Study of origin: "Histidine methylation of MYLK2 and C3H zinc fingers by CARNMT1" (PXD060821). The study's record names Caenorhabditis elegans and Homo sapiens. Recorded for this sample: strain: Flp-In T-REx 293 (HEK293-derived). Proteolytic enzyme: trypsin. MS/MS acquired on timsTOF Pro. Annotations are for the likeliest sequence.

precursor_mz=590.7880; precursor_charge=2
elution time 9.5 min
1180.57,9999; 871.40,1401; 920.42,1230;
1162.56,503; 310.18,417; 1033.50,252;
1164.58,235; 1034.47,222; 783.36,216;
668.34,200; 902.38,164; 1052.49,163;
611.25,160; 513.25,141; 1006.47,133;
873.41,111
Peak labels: [(310.18, "y2"), (513.25, "b4"), (668.34, "y5"), (783.36, "y6"), (871.40, "b7"), (920.42, "y7"), (1033.50, "y8"), (1034.47, "b8"), (1180.57, "prec")]
Peptide matches:
1. FLHDRSDYK | near certain
Formula: C53H77N15O16 | Error: -4.9 ppm | Explained intensity: 91% | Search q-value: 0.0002 | Observed mass: 1179.561 Da | Residues the ladder does not order: R5-D7